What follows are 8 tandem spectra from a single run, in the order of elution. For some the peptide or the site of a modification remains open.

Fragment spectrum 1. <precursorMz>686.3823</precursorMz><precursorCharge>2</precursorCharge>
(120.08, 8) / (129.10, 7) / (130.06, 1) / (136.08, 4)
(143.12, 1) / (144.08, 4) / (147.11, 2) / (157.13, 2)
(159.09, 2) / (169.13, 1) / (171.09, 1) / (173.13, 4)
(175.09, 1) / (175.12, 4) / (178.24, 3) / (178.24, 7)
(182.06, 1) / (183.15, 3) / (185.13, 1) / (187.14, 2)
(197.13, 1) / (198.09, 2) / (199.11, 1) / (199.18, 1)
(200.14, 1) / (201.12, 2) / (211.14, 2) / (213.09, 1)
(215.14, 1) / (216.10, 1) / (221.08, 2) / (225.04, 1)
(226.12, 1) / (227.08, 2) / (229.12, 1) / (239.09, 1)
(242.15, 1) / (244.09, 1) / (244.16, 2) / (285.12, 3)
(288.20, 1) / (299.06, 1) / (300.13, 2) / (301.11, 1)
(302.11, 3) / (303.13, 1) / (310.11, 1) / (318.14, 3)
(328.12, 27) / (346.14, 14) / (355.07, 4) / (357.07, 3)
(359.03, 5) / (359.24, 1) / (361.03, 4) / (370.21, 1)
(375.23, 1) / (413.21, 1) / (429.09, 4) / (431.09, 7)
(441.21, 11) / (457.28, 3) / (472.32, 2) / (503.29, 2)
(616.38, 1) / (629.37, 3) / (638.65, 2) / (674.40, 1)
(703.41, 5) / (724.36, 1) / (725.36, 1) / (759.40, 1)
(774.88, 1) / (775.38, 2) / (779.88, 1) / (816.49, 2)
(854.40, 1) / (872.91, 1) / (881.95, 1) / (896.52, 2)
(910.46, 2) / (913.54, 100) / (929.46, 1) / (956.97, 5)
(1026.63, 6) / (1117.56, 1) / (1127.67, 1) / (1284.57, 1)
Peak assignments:
  175.12 y1
  288.20 y2
  375.23 y3
  503.29 y4
  616.38 y5
  703.41 y6
  816.49 y7
  913.54 y8
  457.28 y8++
  1026.63 y9
  1127.67 y10
  346.14 b3
  896.52 y8-NH3
  227.08 b2-H2O
  328.12 b3-H2O
  441.21 b4-H2O
  318.14 a3
  173.13 internal IS-CO
  183.15 internal LP-CO
  187.14 internal TL-CO
  197.13 internal TL-H2O
  198.09 internal NT-H2O
  201.12 internal IS
  211.14 internal LP
  215.14 internal TL
  216.10 internal NT
  242.15 internal LQ
Proposed sequence: [Carbamyl]-SNTLPISLQSIR 90%
Bond coverage: 10 of 11; Protein: Leucine-rich PPR motif-containing protein, mitochondrial (LRPPRC, P42704); Position in protein: 530-541; Order not fixed by the main ion series: S1-N2

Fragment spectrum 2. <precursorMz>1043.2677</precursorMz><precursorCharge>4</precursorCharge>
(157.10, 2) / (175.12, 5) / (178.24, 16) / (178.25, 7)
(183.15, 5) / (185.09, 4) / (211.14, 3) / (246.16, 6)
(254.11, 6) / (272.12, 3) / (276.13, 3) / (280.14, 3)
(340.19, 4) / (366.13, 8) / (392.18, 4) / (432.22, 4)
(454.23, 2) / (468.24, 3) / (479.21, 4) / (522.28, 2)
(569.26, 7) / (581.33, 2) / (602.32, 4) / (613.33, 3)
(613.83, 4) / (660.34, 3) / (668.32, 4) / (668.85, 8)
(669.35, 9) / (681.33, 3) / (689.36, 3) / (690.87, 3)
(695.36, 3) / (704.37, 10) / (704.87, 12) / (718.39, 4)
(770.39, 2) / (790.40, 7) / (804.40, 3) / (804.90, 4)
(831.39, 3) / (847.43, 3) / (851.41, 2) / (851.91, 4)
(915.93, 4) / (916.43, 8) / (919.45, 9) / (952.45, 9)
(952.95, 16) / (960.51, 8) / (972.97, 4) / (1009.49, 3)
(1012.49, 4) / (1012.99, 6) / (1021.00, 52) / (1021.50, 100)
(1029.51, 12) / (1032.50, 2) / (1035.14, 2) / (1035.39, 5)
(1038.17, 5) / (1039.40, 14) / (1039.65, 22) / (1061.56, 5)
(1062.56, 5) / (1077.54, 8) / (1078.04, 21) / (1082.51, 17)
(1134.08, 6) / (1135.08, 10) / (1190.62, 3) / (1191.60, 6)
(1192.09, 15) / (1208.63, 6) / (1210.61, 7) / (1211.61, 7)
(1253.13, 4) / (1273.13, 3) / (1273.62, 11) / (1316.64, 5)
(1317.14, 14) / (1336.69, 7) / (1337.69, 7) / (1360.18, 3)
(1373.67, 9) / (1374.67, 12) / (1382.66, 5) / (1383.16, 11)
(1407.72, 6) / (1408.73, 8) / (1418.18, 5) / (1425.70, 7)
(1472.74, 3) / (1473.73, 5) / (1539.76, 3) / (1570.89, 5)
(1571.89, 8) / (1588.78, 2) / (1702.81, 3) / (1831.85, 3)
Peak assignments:
  175.12 y1
  246.16 y2
  432.22 y4
  602.32 y6
  689.36 y7
  790.40 y8
  919.45 y9
  1082.51 y10
  1210.61 y11
  1373.67 y12
  1472.74 y13
  851.41 y15++
  915.93 y16++
  1021.00 y18++
  1077.54 y19++
  1134.08 y20++
  1191.60 y21++
  1273.13 y22++
  1316.64 y23++
  185.09 b2
  272.12 b3
  468.24 b5
  581.33 b6
  718.39 b7
  847.43 b8
  960.51 b9
  1061.56 b10
  1208.63 b11
  1336.69 b12
  668.85 b12++
  1407.72 b13
  704.37 b13++
  952.45 b17++
  1012.49 y18-NH3++
  254.11 b3-H2O
  522.28 b10-H2O++
  1190.62 b11-H2O
  695.36 b13-H2O++
  804.40 b15-H2O++
  157.10 a2
  340.19 internal PIE
  366.13 internal SYD
  392.18 internal YDL
  454.23 internal PIEN
  479.21 internal SYDL
  569.26 internal PIEND
  668.32 internal PIENDV
  669.35 b12++ M+1
  704.87 b13++ M+1
  804.90 b15-H2O++ M+1
  851.91 y15++ M+1
  916.43 y16++ M+1
  952.95 b17++ M+1
  1012.99 y18-NH3++ M+1
  1021.50 y18++ M+1
  1062.56 b10 M+1
  1192.09 y21++ M+1
  1211.61 y11 M+1
  1317.14 y23++ M+1
  1337.69 b12 M+1
  1374.67 y12 M+1
  1408.73 b13 M+1
  1473.73 y13 M+1
Proposed sequence: PSSPVLHELTFQAMSYDLLPIENDVYKYETSGIGEAR 99%
Bond coverage: 30 of 36; Protein: Syntaxin-binding protein 1 (STXBP1, P61764); Position in protein: 239-275; Cleavage: one end was not made by the enzyme; Order not fixed by the main ion series: P1-S2, P4-V5, P20-I21, N23-D24, G32-I33, G34-E35

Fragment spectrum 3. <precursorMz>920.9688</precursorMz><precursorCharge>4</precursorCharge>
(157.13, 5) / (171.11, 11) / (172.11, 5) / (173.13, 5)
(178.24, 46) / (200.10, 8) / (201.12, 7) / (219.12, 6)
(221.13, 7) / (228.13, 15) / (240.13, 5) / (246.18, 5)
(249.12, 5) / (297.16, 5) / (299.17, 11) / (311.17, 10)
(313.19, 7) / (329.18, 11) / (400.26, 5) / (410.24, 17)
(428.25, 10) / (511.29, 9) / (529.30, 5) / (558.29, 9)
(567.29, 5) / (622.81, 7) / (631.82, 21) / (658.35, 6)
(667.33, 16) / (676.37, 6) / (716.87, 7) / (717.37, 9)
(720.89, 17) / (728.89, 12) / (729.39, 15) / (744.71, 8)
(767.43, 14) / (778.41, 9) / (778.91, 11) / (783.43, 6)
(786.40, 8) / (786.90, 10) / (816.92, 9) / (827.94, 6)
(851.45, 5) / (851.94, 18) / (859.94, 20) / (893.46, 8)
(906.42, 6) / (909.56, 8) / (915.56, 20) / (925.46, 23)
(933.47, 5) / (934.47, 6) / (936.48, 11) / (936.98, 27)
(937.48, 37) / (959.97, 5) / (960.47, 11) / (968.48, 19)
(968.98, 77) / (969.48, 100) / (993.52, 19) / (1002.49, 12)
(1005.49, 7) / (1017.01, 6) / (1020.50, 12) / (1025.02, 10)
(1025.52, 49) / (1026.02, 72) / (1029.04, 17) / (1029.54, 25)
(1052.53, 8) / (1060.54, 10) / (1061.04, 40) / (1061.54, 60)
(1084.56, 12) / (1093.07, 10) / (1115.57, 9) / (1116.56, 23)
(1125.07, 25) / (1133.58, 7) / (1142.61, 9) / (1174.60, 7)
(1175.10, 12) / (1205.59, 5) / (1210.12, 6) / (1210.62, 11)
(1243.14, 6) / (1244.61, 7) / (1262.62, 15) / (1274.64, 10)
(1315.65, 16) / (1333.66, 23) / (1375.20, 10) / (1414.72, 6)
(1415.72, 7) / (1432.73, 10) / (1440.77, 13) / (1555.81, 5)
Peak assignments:
  246.18 y2
  767.43 y6
  1029.54 y8
  1142.61 y9
  1440.77 y12
  720.89 y12++
  1555.81 y13
  778.41 y13++
  851.94 y14++
  925.46 y15++
  968.98 y16++
  1025.52 y17++
  1061.04 y18++
  1125.07 y19++
  1174.60 y20++
  1210.12 y21++
  1274.64 y22++
  1002.49 y26+++
  171.11 b2
  228.13 b3
  329.18 b4
  428.25 b5
  529.30 b6
  676.37 b7
  933.47 b9
  1020.50 b10
  1133.58 b11
  1262.62 b12
  1333.66 b13
  1432.73 b14
  893.46 y15-CH4SO++
  936.98 y16-CH4SO++
  959.97 y16-H2O++
  960.47 y16-NH3++
  993.52 y17-CH4SO++
  1017.01 y17-NH3++
  1029.04 y18-CH4SO++
  1052.53 y18-NH3++
  1093.07 y19-CH4SO++
  311.17 b4-H2O
  410.24 b5-H2O
  511.29 b6-H2O
  658.35 b7-H2O
  1115.57 b11-H2O
  1116.56 b11-NH3
  1244.61 b12-H2O
  1315.65 b13-H2O
  1414.72 b14-H2O
  1415.72 b14-NH3
  400.26 a5
  172.11 internal QA-CO
  173.13 internal TV-CO
  200.10 internal QA
  201.12 internal TV
  221.13 internal TF-CO
  249.12 internal TF
  299.17 internal AVQ
  313.19 internal QAI
  778.91 y13++ M+1
  934.47 b9 M+1
  937.48 y16-CH4SO++ M+1
  969.48 y16++ M+1
  1026.02 y17++ M+1
  1061.54 y18++ M+1
  1175.10 y20++ M+1
  1210.62 y21++ M+1
Proposed sequence: GIGTVTFEQSIEAVQAISM[Oxidation]FN[Deamidated]GQLLFDRPMHVK 99%
Bond coverage: 23 of 32; Protein: Heterogeneous nuclear ribonucleoprotein M (HNRNPM, P52272); Position in protein: 245-277; Order not fixed by the main ion series: G1-I2, E8-Q9, G22-L24, F26-D27, R28-H31, V32-K33

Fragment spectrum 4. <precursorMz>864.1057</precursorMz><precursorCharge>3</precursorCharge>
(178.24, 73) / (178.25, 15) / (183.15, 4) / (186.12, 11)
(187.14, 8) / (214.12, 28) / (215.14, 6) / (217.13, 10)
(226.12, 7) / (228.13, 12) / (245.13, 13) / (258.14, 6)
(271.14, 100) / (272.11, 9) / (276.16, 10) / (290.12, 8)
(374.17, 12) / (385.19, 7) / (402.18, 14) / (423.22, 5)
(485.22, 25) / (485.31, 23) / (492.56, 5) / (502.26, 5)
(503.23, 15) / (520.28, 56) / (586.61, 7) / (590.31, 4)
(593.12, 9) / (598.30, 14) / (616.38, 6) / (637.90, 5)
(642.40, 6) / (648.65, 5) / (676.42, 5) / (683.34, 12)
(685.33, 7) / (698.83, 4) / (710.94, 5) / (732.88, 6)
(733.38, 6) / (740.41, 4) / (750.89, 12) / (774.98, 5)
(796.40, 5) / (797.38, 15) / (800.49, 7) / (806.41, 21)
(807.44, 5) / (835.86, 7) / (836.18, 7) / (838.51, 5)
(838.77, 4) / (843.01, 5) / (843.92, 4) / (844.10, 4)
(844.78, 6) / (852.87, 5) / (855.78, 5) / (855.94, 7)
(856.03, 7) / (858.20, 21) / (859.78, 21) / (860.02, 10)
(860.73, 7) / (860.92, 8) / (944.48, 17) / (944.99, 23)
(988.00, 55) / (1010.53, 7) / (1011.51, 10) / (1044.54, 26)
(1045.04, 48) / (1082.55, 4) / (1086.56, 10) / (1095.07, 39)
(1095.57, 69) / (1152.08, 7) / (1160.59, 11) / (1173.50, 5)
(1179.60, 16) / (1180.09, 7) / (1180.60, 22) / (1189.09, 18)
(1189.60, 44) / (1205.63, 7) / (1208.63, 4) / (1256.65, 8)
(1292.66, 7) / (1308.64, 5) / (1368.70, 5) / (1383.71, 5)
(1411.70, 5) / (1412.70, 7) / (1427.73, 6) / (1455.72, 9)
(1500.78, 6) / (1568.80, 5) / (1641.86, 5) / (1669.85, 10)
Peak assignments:
  276.16 y2
  423.22 y3
  520.28 y4
  683.34 y5
  797.38 y6
  1011.51 y8
  1082.55 y9
  1179.60 y10
  590.31 y10++
  1308.64 y11
  732.88 y12++
  806.41 y13++
  944.48 y15++
  988.00 y16++
  1044.54 y17++
  1095.07 y18++
  1160.59 y19++
  1189.09 y20++
  214.12 b2
  271.14 b3
  402.18 b4
  503.23 b5
  1411.70 b12
  258.14 y2-H2O
  502.26 y4-H2O
  1086.56 y18-NH3++
  1152.08 y19-NH3++
  1180.09 y20-H2O++
  485.22 b5-H2O
  598.30 b6-H2O
  685.33 b7-H2O
  186.12 a2
  1383.71 a12
  187.14 internal TL-CO
  215.14 internal TL
  217.13 internal PF-CO
  228.13 internal IN
  245.13 internal PF
  272.11 internal GMT-H2O
  290.12 internal GMT
  374.17 internal PFE
  733.38 y12++ M+1
  944.99 y15++ M+1
  1045.04 y17++ M+1
  1095.57 y18++ M+1
  1180.60 y10 M+1
  1189.60 y20++ M+1
  1412.70 b12 M+1
Proposed sequence: [Carbamyl]-GLGMTLSYLFREPATINYPFEK 85% or something unlisted 15%
Bond coverage: 17 of 21; Protein: NADH dehydrogenase [ubiquinone] iron-sulfur protein 8, mitochondrial (NDUFS8, O00217); Position in protein: 67-88; Order not fixed by the main ion series: G1-L2, Y8-L9, T15-I16, E21-K22

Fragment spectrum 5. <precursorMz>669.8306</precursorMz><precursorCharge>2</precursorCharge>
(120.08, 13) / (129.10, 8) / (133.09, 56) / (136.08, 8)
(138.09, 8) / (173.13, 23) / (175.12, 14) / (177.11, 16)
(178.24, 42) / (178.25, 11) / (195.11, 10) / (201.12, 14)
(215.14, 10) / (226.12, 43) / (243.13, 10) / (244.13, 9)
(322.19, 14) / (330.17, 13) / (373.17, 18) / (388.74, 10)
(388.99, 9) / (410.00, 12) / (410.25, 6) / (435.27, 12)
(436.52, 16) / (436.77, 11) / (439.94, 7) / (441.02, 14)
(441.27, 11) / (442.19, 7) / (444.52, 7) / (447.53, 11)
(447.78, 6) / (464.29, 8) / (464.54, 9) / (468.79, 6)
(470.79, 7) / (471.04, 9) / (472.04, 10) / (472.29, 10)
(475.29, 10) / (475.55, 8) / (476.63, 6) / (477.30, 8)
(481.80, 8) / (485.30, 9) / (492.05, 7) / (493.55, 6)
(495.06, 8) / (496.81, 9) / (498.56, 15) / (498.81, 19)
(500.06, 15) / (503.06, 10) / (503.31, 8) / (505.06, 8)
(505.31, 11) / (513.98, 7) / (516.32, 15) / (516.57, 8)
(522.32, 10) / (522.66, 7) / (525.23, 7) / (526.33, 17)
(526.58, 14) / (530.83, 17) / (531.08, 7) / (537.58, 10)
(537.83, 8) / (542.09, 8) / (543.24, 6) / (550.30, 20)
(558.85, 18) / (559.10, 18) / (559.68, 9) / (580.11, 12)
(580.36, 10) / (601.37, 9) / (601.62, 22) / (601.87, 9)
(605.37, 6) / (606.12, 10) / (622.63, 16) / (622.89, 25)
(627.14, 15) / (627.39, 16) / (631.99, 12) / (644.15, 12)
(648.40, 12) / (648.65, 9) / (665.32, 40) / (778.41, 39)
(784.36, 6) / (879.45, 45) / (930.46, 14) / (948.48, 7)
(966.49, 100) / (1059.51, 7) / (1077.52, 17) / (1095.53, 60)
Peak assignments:
  175.12 y1
  322.19 y2
  435.27 y3
  550.30 y4
  665.32 y5
  778.41 y6
  879.45 y7
  966.49 y8
  1095.53 y9
  244.13 b2
  373.17 b3
  948.48 y8-H2O
  1077.52 y9-H2O
  226.12 b2-H2O
  442.19 b4-H2O
  543.24 b5-H2O
  330.17 internal IES
  120.08 imm(F)
Proposed sequence: [Carbamyl]-SIESTLDDLFR 90%
Bond coverage: 9 of 10; Protein: Agrin (AGRN, O00468); Position in protein: 1168-1178; Order not fixed by the main ion series: S1-I2

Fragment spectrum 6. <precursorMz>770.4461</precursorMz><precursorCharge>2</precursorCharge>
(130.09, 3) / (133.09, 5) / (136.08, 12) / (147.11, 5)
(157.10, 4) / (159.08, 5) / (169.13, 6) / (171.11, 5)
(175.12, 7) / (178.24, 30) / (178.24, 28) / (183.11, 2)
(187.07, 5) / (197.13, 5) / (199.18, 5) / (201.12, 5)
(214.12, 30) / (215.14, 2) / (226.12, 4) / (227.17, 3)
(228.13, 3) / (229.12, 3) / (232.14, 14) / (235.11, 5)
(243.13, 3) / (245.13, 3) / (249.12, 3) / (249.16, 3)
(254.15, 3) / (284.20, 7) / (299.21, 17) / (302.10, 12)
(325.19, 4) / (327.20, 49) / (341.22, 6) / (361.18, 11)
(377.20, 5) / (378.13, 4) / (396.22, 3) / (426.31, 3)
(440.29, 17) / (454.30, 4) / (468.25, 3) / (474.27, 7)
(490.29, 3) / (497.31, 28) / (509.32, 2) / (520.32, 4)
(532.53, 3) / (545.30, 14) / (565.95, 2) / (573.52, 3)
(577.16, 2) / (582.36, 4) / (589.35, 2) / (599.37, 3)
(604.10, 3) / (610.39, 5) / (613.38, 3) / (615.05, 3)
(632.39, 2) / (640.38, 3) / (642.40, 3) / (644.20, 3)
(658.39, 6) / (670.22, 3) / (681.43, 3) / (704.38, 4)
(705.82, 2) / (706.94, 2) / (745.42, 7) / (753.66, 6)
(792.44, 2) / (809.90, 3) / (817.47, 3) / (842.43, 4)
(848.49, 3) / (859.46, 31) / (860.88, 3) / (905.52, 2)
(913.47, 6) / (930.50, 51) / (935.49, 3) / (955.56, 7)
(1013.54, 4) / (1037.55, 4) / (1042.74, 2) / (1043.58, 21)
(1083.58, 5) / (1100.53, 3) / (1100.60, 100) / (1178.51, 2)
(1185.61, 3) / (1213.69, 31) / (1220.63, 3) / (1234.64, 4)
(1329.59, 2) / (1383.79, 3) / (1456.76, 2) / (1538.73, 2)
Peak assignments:
  175.12 y1
  232.14 y2
  361.18 y3
  474.27 y4
  545.30 y5
  658.39 y6
  745.42 y7
  859.46 y8
  930.50 y9
  1043.58 y10
  1100.60 y11
  1213.69 y12
  1383.79 y14
  157.10 b1
  214.12 b2
  327.20 b3
  440.29 b4
  497.31 b5
  610.39 b6
  681.43 b7
  640.38 y6-H2O
  842.43 y8-NH3
  913.47 y9-NH3
  1083.58 y11-NH3
  299.21 a3
  159.08 internal EG-CO
  171.11 internal GL
  183.11 internal SL-H2O
  187.07 internal EG
  199.18 internal LL-CO
  201.12 internal SL
  215.14 internal IE-CO
  227.17 internal LL
  243.13 internal IE
  284.20 internal GLL
  341.22 internal GLLG
Proposed sequence: [Carbamyl]-LGLLGLANSLAIEGR 90%
Bond coverage: 14 of 14; Protein: Peroxisomal multifunctional enzyme type 2 (HSD17B4, P51659); Position in protein: 169-183; Order not fixed by the main ion series: none

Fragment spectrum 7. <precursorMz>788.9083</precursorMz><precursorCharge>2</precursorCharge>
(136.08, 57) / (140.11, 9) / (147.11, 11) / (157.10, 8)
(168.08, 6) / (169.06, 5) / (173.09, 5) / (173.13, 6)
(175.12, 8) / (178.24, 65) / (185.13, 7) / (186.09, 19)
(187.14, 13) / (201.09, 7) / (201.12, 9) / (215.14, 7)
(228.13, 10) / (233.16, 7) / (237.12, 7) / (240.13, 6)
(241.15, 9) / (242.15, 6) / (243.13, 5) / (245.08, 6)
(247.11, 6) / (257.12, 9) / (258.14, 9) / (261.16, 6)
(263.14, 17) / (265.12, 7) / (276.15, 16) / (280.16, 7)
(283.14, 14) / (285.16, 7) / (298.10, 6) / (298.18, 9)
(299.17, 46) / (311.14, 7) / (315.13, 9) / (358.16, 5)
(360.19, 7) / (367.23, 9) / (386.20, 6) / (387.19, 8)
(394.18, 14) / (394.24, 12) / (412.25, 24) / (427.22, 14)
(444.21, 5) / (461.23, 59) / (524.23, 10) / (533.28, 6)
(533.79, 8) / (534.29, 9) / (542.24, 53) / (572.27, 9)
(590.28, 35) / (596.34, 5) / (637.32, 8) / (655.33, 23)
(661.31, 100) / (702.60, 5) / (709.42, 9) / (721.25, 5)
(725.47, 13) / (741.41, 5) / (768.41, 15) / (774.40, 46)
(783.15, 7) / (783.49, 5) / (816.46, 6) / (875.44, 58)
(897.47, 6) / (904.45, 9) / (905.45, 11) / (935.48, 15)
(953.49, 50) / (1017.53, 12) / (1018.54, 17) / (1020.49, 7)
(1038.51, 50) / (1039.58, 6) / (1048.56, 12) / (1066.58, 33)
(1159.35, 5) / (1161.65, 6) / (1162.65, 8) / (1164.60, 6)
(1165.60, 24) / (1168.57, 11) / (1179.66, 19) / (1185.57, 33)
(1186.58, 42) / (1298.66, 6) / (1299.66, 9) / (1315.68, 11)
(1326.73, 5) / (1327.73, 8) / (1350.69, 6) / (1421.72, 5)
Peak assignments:
  263.14 y2
  533.28 y4
  904.45 y7
  1017.53 y8
  1164.60 y9
  157.10 b1
  228.13 b2
  285.16 b3
Proposed sequence: [Carbamyl]-LAGQFLEELRNPF 40% or something unlisted 60%

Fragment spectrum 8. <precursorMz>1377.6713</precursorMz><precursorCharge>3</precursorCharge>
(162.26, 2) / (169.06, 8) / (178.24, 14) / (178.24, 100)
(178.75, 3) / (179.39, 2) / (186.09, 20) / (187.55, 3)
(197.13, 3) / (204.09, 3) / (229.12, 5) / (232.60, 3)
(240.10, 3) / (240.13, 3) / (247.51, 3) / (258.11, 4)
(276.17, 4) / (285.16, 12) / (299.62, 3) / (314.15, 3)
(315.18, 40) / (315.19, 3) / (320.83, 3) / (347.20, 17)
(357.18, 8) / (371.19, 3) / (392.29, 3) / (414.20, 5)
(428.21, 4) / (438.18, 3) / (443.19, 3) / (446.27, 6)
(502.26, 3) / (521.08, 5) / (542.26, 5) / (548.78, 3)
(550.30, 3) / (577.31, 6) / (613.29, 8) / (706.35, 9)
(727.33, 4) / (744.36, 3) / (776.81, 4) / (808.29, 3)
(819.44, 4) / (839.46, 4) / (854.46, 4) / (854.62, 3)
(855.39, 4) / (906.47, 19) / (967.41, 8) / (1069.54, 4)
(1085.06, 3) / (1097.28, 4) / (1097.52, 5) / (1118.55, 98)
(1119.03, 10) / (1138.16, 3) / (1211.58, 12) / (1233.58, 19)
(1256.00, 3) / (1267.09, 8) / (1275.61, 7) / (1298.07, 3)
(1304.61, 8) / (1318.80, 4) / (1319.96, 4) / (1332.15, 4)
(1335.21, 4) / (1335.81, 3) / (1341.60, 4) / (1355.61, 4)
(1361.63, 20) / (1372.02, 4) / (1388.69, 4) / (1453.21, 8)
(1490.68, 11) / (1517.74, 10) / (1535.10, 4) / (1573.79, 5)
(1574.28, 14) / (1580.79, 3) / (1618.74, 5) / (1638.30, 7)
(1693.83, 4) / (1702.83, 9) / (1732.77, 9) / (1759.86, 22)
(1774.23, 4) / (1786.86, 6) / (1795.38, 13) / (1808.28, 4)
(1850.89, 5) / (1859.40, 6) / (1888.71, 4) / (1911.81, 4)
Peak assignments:
  276.17 y2
  347.20 y3
  446.27 y4
  577.31 y5
  706.35 y6
  819.44 y7
  906.47 y8
  1118.55 y10
  1233.58 y11
  1304.61 y12
  1361.63 y13
  1490.68 y14
  1618.74 y15
  1732.77 y16
  1211.58 y22++
  1275.61 y23++
  1332.15 y24++
  1388.69 y25++
  1453.21 y26++
  1517.74 y27++
  1574.28 y28++
  1702.83 y30++
  1759.86 y31++
  1795.38 y32++
  1859.40 y33++
  186.09 b2
  285.16 b3
  414.20 b4
  542.26 b5
  613.29 b6
  727.33 b7
  855.39 b8
  1097.52 b10
  1355.61 b12
  1267.09 y23-NH3++
  1693.83 y30-H2O++
  1786.86 y32-NH3++
  1850.89 y33-NH3++
  169.06 b2-NH3
  967.41 b9-NH3
  229.12 internal VE
  240.10 internal EQ-H2O
  258.11 internal EQ
  314.15 internal QAN
  357.18 internal QVE
  371.19 internal QEL
  428.21 internal VEQA
  443.19 internal EQAN
Proposed sequence: GQVEQANQELQ[Deamidated]ELIQSVKDFLNQEGADPDSIEMVATR 70% or GQVEQANQELQELIQSVKDFLNQEGADPDSIEMVATR with an M+1 precursor 20%
Deamidation and a 13C precursor both add about 1 Da.
Protein: Laminin subunit beta-2 (LAMB2, P55268); Position in protein: 1503-1539

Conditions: The sample was prepared from Homo sapiens. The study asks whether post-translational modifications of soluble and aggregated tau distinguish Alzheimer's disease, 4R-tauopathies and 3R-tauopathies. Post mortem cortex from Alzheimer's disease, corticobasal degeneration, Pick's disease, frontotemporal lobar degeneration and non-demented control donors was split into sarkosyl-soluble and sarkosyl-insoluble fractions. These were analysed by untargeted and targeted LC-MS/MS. Experimental condition: material: post mortem brain cortex. Peptides were produced with trypsin as the protease. The peptide ions were fragmented by HCD; the mass spectrometer was Orbitrap Fusion Lumos.